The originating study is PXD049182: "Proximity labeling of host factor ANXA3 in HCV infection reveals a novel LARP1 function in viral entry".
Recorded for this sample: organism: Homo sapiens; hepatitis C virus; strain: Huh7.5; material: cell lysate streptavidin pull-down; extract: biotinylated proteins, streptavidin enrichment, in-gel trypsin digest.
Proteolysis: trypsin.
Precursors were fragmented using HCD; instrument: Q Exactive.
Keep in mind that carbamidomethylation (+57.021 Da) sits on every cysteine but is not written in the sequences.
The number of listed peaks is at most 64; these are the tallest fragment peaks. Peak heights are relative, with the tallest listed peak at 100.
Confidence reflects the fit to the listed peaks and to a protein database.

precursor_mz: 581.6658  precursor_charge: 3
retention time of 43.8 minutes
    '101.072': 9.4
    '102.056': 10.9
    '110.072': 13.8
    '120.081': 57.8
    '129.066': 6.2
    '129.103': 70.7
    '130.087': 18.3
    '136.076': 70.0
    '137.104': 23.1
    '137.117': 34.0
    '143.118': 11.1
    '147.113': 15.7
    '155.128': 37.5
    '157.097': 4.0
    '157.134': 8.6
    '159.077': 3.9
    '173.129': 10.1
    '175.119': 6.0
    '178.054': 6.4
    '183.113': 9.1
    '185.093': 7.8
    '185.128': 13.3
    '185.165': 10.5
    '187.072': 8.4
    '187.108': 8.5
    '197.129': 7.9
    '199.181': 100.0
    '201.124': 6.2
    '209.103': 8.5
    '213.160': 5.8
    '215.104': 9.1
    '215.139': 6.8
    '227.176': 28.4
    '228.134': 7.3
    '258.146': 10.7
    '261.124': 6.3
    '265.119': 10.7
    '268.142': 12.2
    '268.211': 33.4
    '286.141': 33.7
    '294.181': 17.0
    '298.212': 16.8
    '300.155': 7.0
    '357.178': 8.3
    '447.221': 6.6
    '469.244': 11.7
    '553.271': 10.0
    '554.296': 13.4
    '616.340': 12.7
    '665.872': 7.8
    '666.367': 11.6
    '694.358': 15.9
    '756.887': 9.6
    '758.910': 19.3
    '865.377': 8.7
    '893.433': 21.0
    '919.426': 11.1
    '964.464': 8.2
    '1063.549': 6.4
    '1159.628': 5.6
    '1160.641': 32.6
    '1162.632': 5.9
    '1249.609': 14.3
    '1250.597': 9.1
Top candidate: LIADVAPSAIR(+10)ENDIK(+8)
Probability: 90%
PTMs: a heavy SILAC label on R11 and a heavy SILAC label on K16 | Formula: C63[13C]12H129N15[15N]6O25 | Theoretical neutral mass: 1741.9693 Da | Matched intensity: 36% | Backbone bonds with an ion: 7 of 15 | Protein match: Flap endonuclease 1 (FEN1, P39748) | Residues the ladder does not order: P7-D14
Matched peaks:
y1	155.128
y2	268.211
y10	1160.641
y11++	616.340
y12++	665.872
y14++	758.910
b2	227.176
b3	298.212
y1-H2O	137.117
a2	199.181
int(ADV)	286.141
int(IAD)	300.155
int(ADVA)	357.178
imm(E)	102.056